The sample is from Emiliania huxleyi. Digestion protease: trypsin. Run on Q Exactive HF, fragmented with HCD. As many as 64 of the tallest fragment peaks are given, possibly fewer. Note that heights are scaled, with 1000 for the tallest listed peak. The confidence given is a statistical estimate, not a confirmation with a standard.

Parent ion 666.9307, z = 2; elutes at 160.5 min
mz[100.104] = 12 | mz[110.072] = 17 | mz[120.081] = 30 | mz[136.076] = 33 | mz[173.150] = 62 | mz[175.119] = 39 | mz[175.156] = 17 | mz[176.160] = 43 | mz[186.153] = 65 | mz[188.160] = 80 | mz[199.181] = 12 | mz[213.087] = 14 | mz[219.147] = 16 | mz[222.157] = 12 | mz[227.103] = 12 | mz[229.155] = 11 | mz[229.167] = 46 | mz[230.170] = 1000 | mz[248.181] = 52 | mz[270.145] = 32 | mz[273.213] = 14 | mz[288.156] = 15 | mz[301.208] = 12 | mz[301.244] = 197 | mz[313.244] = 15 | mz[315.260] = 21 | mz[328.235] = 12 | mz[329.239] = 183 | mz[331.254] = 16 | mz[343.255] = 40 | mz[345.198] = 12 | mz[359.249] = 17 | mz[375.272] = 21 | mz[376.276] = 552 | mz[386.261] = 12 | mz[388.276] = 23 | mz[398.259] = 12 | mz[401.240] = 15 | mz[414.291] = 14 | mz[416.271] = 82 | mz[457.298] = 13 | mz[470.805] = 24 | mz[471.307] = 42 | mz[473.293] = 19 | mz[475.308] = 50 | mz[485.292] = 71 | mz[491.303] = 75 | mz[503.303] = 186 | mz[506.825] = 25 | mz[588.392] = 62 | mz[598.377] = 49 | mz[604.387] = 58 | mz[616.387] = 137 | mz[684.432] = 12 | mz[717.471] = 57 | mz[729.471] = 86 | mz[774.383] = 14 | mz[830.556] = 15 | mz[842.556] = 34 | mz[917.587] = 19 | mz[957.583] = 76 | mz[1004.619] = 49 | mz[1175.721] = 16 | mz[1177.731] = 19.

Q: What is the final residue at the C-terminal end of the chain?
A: K (lysine).

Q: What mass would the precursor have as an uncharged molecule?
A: Subtract 1.00728 from the m/z and multiply the result by 2: 1331.847 Da.

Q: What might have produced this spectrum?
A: {"[TMT6plex]-VSSILLDK[TMT6plex]": "confident"}

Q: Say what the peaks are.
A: 376.28 is y1; 491.30 is y2; 604.39 is y3; 717.47 is y4; 830.56 is y5; 917.59 is y6; 1004.62 is y7; 329.24 is b1; 416.27 is b2; 503.30 is b3; 616.39 is b4; 729.47 is b5; 842.56 is b6; 957.58 is b7; 359.25 is y1-NH3; 473.29 is y2-H2O; 398.26 is b2-H2O; 485.29 is b3-H2O; 598.38 is b4-H2O; 301.24 is a1; 388.28 is a2; 475.31 is a3; 588.39 is a4; 270.15 is int. SSI-H2O; 288.16 is int. SSI; 401.24 is int. SSIL; 230.17 is cleaved tag

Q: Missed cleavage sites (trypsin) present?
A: No, none.

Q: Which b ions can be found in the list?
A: b1, b2, b3, b4, b5, b6 and b7.

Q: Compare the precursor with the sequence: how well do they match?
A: A theoretical m/z of 666.9288 puts the error at +2.9 ppm.